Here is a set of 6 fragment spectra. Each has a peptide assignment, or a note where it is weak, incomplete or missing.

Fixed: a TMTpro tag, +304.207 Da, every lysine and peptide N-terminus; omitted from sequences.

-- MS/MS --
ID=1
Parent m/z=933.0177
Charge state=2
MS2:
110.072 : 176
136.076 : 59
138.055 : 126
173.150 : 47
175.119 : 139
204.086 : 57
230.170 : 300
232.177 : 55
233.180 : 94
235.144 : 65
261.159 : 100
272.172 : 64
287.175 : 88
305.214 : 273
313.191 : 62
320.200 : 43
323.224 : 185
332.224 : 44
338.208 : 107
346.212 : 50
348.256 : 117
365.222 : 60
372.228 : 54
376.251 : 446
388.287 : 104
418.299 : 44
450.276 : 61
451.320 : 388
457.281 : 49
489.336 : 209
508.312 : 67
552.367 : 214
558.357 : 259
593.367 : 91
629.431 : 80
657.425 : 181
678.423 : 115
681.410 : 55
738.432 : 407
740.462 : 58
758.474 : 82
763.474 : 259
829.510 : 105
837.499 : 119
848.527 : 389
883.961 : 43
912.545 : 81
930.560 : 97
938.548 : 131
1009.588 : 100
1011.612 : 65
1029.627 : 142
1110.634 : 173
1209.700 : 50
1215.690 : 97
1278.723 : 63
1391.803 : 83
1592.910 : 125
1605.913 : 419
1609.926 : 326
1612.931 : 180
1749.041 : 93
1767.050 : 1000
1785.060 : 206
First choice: ALS(+79.97)VTATVGETK 99%
Mods: phosphorylation on S3 | Molecular formula: C66[13C]14H140N15[15N]4O28P | Species: Homo sapiens | Neutral mass: 1864.021 Da
Fragment matches:
451.320,y1+
552.367,y2+
681.410,y3+
738.432,y4+
837.499,y5+
938.548,y6+
1009.588,y7+
1110.634,y8+
1209.700,y9+
376.251,b1+
489.336,b2+
1278.723,y10-H3PO4+
1391.803,y11-H3PO4+
558.357,b3-H3PO4+
657.425,b4-H3PO4+
758.474,b5-H3PO4+
829.510,b6-H3PO4+
930.560,b7-H3PO4+
1029.627,b8-H3PO4+
1215.690,b10-H3PO4+
348.256,a1+
305.214,cleaved tag

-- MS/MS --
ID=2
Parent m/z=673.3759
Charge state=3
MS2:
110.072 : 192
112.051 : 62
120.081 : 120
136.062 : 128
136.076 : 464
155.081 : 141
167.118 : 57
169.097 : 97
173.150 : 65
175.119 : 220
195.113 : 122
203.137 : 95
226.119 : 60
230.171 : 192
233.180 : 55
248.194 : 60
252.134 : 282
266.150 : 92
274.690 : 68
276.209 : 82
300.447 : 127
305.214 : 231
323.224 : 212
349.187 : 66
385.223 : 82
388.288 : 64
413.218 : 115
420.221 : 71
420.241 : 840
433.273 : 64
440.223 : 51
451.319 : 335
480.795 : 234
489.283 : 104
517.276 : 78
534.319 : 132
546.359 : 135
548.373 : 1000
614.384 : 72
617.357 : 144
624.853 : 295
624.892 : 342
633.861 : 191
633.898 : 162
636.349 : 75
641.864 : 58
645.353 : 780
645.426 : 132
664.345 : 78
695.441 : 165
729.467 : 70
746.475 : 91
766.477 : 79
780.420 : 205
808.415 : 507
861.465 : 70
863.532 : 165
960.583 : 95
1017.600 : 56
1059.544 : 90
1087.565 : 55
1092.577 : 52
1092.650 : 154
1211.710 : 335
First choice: DAGYEISLGLM(+15.99)PK 90%
Mods: oxidation on M11 | Molecular formula: C78[13C]14H150N16[15N]4O27S | Species: Homo sapiens | Neutral mass: 2017.106 Da
Fragment matches:
451.319,y1+
548.373,y2+
274.690,y2++
420.241,b1+
136.076,immonium Y
305.214,cleaved tag

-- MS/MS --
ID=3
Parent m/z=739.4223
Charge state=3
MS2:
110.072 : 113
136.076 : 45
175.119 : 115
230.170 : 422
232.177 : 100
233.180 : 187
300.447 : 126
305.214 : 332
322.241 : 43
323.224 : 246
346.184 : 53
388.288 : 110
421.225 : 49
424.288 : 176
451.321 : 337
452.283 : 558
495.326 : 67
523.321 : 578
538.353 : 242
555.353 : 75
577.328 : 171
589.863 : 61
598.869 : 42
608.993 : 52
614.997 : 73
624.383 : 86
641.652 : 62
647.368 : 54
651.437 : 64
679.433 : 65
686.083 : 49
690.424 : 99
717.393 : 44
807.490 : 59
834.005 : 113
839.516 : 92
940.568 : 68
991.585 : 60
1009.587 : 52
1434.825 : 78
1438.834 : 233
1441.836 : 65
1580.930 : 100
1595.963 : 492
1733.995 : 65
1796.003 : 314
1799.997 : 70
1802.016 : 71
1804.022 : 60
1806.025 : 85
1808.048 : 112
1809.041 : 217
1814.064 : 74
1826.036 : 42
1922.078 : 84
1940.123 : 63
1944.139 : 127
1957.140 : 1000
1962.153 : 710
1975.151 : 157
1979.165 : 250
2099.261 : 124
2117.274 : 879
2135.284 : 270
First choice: FAPGKS(+79.97)TTSISK 95%
Mods: phosphorylation on S6 | Molecular formula: C78[13C]21H166N17[15N]6O30P | Species: Homo sapiens | Neutral mass: 2215.245 Da
Fragment matches:
451.321,y1+
538.353,y2+
651.437,y3+
839.516,y5+
940.568,y6+
452.283,b1+
523.321,b2+
555.353,b5++
1009.587,y7-H3PO4+
1595.963,y10-H3PO4+
834.005,y11-H3PO4++
589.863,b6-H3PO4++
1580.930,b10-H3PO4+
424.288,a1+
495.326,a2+
305.214,cleaved tag

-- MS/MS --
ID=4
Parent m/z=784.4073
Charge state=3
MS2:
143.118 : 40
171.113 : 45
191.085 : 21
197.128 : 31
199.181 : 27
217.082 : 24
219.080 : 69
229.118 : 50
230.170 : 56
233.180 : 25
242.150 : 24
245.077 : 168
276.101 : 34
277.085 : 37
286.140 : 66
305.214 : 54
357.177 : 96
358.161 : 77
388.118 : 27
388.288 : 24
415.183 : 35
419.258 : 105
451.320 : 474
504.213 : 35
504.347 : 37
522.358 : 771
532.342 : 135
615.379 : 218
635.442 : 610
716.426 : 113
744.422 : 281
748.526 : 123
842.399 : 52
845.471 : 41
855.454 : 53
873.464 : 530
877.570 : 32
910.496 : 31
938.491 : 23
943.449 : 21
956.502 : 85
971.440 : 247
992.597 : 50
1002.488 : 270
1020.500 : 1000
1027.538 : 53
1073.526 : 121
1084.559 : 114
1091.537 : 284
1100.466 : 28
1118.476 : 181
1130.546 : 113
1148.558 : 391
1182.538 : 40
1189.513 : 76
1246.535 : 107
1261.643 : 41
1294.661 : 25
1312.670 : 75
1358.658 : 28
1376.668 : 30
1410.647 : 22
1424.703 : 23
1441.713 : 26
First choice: NLT(+79.97)EEM(+15.99)AGLDEIIAK 99%
Mods: phosphorylation on T3 and oxidation on M6 | Molecular formula: C86[13C]14H170N19[15N]4O36PS | Neutral mass: 2350.200 Da
Fragment matches:
451.320,y1+
522.358,y2+
635.442,y3+
748.526,y4+
877.570,y5+
992.597,y6+
419.258,b1+
532.342,b2+
842.399,b4+
971.440,b5+
1118.476,b6+
1189.513,b7+
1246.535,b8+
615.379,b3-H3PO4+
744.422,b4-H3PO4+
873.464,b5-H3PO4+
1020.500,b6-H3PO4+
1100.466,b6-H2O+
1091.537,b7-H3PO4+
1148.558,b8-H3PO4+
1182.538,b8-CH4SO+
1261.643,b9-H3PO4+
1376.668,b10-H3PO4+
1410.647,b10-CH4SO+
504.347,a2+
943.449,a5+
143.118,internal GL-CO
171.113,internal GL
191.085,internal M(+15.99)A-CO
217.082,internal DE-CO
219.080,internal M(+15.99)A
229.118,internal LD
242.150,internal AGL
245.077,internal DE
276.101,internal M(+15.99)AG
277.085,internal EM(+15.99)
286.140,internal GLD
357.177,internal AGLD
358.161,internal LDE
415.183,internal GLDE
305.214,cleaved tag

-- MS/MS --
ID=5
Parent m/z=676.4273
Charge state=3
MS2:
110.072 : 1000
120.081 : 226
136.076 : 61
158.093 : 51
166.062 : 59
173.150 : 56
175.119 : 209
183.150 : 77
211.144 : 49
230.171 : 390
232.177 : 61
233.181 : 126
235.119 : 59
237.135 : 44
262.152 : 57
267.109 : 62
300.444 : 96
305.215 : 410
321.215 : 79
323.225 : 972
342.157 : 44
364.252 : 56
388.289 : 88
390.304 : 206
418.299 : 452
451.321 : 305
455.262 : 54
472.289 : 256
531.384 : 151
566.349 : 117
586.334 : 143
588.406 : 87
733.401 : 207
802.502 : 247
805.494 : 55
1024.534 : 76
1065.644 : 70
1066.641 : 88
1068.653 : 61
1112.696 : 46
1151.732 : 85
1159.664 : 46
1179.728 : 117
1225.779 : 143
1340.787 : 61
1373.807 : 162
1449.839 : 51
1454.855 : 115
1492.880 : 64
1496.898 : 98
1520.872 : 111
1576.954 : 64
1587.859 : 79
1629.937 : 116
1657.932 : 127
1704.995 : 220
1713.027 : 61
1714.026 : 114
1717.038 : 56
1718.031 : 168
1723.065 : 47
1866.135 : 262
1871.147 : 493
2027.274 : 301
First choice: IIGVDINKDK 99%
Mods: only the fixed ones | Molecular formula: C73[13C]21H162N16[15N]6O25 | Species: Homo sapiens | Neutral mass: 2026.260 Da
Fragment matches:
451.321,y1+
566.349,y2+
1112.696,y4+
1225.779,y5+
1496.898,y8+
805.494,y9++
418.299,b1+
531.384,b2+
588.406,b3+
802.502,b5+
1576.954,b9+
390.304,a1+
2027.274,precursor+
305.215,cleaved tag

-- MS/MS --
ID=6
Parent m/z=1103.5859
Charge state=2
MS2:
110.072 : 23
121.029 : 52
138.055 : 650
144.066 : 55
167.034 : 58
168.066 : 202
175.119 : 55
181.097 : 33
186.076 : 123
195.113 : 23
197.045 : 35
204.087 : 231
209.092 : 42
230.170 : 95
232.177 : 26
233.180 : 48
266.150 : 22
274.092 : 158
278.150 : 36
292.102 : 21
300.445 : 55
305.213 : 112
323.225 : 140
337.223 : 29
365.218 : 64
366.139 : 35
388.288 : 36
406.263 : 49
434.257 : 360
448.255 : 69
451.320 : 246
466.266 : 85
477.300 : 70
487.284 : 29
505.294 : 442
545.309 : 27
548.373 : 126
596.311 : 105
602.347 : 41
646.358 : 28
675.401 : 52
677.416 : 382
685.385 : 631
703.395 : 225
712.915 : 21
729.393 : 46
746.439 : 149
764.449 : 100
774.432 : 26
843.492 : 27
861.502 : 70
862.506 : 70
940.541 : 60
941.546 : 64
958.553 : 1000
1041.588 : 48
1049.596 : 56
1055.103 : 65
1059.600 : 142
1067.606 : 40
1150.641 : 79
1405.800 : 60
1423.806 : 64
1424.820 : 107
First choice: EAPTPPAVT(+79.97)PPSPEK 80%; alternatively EAPT(+79.97)PPAVTPPSPEK 20%
The peaks do not settle the modification site.
Species: Homo sapiens | Neutral mass: 2205.157 Da
Fragment matches (best match):
451.320,y1+
677.416,y3+
764.449,y4+
861.502,y5+
958.553,y6+
434.257,b1+
505.294,b2+
602.347,b3+
703.395,b4+
1067.606,b8+
746.439,y4-H2O+
843.492,y5-H2O+
940.541,y6-H2O+
1041.588,y7-H3PO4+
1405.800,y11-H3PO4+
487.284,b2-H2O+
685.385,b4-H2O+
1049.596,b8-H2O+
1150.641,b9-H3PO4+
406.263,a1+
477.300,a2+
675.401,a4+
195.113,internal PP
266.150,internal PPA
365.218,internal PPAV
305.213,cleaved tag
862.506,y5+ isotope
941.546,y6-H2O+ isotope

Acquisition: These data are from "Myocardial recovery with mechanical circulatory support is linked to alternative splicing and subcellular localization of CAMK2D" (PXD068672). Biological source: Homo sapiens. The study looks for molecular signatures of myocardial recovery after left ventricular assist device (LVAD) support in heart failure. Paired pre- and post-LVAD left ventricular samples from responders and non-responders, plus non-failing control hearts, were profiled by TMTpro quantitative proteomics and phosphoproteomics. Enzyme used for proteolysis: trypsin. Measured on Q Exactive HF-X. Multiply charged fragments may be listed at their singly charged m/z, since the data were charge-deconvoluted.